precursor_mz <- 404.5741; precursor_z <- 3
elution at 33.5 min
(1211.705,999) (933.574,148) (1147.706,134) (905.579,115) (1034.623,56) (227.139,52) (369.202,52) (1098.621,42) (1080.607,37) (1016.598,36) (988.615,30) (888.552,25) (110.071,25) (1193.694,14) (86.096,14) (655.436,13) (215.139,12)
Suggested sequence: RLKRELHM[Oxidation]L (prob. 0.90)
Modifications: oxidation on M8 | Calculated monoisotopic mass: 1210.6968 Da | Precursor error: +3.0 ppm | Matched intensity: 75% | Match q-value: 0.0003 | Precursor neutral mass: 1210.700 Da | Order not shown by the fragments: R1-H7
Matched peaks: 86.096 [imm(L/I)], 110.071 [imm(H)], 215.139 [y2-CH4SO], 905.579 [a7], 933.574 [b7], 1080.607 [b8], 1211.705 [precursor]

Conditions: The origin of the sample is Homo sapiens. Sample details: run type: fraction series; strain: SK-N-MC expressing HLA-A*02:01; material: cells; health: Ewing sarcoma; treatment: untreated; extract: HLA class I peptides (bb7.2 immunoprecipitation); fraction: 10. No protease was added before measurement. Run on Orbitrap Fusion.